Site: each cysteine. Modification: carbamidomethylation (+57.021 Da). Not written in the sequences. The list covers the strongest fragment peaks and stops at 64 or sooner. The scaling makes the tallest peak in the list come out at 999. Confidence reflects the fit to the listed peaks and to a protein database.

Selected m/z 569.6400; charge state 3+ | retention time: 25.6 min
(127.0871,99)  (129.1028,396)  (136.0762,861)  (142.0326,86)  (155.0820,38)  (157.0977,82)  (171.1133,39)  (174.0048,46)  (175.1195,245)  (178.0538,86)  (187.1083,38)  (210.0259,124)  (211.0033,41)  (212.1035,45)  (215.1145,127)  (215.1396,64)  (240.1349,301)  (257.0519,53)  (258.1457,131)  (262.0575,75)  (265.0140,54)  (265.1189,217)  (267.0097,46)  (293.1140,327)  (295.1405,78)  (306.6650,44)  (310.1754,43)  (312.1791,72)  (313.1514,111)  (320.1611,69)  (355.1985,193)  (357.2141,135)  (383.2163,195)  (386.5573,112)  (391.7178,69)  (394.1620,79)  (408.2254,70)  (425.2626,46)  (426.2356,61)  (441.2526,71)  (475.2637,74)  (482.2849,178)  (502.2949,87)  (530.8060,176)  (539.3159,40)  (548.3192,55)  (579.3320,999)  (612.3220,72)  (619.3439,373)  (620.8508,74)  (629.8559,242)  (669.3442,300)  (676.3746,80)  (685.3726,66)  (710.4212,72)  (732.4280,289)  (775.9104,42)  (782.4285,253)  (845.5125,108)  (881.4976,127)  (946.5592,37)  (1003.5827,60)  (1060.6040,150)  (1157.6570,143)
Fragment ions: y_1 at 175.1195; y_2 at 312.1791; y_3 at 383.2163; y_4 at 482.2849; y_5 at 619.3439; y_5²⁺ at 310.1754; y_6 at 732.4280; y_7 at 845.5125; y_8 at 946.5592; y_9 at 1003.5827; y_9²⁺ at 502.2949; y_10 at 1060.6040; y_10²⁺ at 530.8060; y_11 at 1157.6570; y_11²⁺ at 579.3320; y_12²⁺ at 629.8559; y_14²⁺ at 775.9104; b_2 at 157.0977; b_3 at 320.1611; y_12-H2O²⁺ at 620.8508; y_13-H2O²⁺ at 685.3726; a_2 at 129.1028; PG-CO internal at 127.0871; PG internal at 155.0820; VA internal at 171.1133; PGG internal at 212.1035; TI internal at 215.1396; YE-CO internal at 265.1189; YE internal at 293.1140; TPGG internal at 313.1514; YET internal at 394.1620; PGGTI internal at 426.2356; imm(Y) at 136.0762
Call: GVYETPGGTILHVAHR
Confidence in the match: confident
Elemental formula: C76H119N23O22; Monoisotopic mass: 1705.8900 Da; Cleavages seen: 14 of 15; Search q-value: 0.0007; From protein: Argininosuccinate synthase (argG, A0A0S4KP38); Species: Candidatus Nitrospira; Precursor neutral mass: 1705.898 Da; Order taken from the database: G1-V2

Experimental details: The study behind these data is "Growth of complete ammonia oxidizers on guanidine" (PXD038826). organism=Candidatus Nitrospira inopinata. The peptides come from proteins digested with trypsin. The instrument in this experiment was Q Exactive HF; ions were fragmented by HCD.